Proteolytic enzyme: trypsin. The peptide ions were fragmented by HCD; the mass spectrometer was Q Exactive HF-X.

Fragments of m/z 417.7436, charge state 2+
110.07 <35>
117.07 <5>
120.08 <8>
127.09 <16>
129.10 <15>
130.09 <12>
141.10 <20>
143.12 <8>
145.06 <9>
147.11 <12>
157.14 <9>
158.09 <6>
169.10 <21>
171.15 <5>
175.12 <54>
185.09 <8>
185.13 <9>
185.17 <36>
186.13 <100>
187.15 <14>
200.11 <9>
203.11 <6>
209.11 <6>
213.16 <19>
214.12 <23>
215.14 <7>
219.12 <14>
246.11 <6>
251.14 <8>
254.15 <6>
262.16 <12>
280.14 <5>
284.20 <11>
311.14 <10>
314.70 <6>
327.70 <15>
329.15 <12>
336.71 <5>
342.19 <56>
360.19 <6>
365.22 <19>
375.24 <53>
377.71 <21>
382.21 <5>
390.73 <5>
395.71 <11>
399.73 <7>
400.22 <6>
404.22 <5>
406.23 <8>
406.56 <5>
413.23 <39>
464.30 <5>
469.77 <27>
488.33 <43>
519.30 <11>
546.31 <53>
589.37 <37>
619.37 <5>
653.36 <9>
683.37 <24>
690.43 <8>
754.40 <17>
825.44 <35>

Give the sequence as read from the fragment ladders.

Precursor: m/z 417.7436; charge: 2+; neutral mass: 833.473 Da.

The y series goes from the C-terminus, and its starting value is water plus a proton (19.018):
y1 175.12: +156.10 = R
y2 262.16: +87.04 = S
y3 375.24: +113.08 = L/I
y4 488.33: +113.09 = L/I
y5 589.37: +101.04 = T
y6 690.43: +101.06 = T
Whole peptide (MH+) minus the last y ion: 144.05 = a gap (could be G + S, in either order)

From the N-terminus, the b series, with one proton (1.007) as its origin:
b2 145.06: +144.05 = a gap (could be G + S, in either order)
b3 246.11: +101.05 = T

The steps fix {144.05}TTLLSR, where a mass stands for residues that they leave open. Read L as L or I.

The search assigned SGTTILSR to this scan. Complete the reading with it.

144.05: SG, 144.053 by calculation
Total: 833.461 Da calculated, 833.473 Da from the precursor.

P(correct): 0.99
Marked peaks: y1+ (175.12) | y3+ (375.24) | y4+ (488.33) | y5+ (589.37) | y7-H2O++ (365.22) | y2+ (262.16) | b4-H2O+ (329.15) | b2+ (145.06) | y6+ (690.43) | y1-NH3+ (158.09) | b3+ (246.11) | y6-H2O++ (336.71) | a2+ (117.07)
Another precursor seems to contribute: NVVIAAHGNSLR (3+), giving b2+ (214.12) | y5+ (546.31) | y6+ (683.37) | y7+ (754.40) | y8+ (825.44)